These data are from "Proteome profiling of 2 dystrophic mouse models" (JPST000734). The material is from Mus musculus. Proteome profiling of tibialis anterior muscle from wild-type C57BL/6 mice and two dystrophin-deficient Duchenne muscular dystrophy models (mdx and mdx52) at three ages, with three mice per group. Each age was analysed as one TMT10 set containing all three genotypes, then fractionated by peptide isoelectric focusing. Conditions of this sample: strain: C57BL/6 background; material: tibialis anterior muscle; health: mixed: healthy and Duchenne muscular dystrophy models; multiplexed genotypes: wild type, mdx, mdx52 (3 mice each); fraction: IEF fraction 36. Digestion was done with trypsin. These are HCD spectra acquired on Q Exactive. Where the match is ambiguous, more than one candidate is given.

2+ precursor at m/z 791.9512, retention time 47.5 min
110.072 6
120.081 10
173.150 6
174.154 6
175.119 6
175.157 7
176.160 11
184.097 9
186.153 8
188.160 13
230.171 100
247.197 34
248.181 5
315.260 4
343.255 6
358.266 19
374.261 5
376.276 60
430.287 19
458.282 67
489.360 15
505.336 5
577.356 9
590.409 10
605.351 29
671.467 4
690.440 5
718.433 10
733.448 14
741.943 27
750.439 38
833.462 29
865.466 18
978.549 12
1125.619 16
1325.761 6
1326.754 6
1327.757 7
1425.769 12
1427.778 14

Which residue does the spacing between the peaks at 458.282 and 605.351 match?
The match is phenylalanine (F): gap 147.069, residue mass 147.068.

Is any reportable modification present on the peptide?
Yes. Modification entry: a TMT 6/10/11-plex tag on the N-terminus, succinylation on K1, carbamidomethylation on C5 and a TMT 6/10/11-plex tag on K8.

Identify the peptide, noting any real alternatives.
- [TMT6plex]-K[Succinyl]FIDC[Carbamidomethyl]TLK[TMT6plex] (90%)

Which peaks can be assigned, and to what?
- immonium F, 120.08
- tag ion, 230.17
- y1-H2O, 358.27
- y1, 376.28
- a1, 430.29
- b1, 458.28
- y2, 489.36
- a2, 577.36
- y3, 590.41
- b2, 605.35
- a3, 690.44
- b3, 718.43
- y4, 750.44
- b4, 833.46
- y5, 865.47
- y6, 978.55
- y7, 1125.62

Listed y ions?
y1, y2, y3, y4, y5, y6 and y7.

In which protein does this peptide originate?
Kelch-like protein 41 (Klhl41, A2AUC9), residues 31 to 38.

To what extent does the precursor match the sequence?
The calculated m/z is 791.9494, so the error is +2.3 ppm.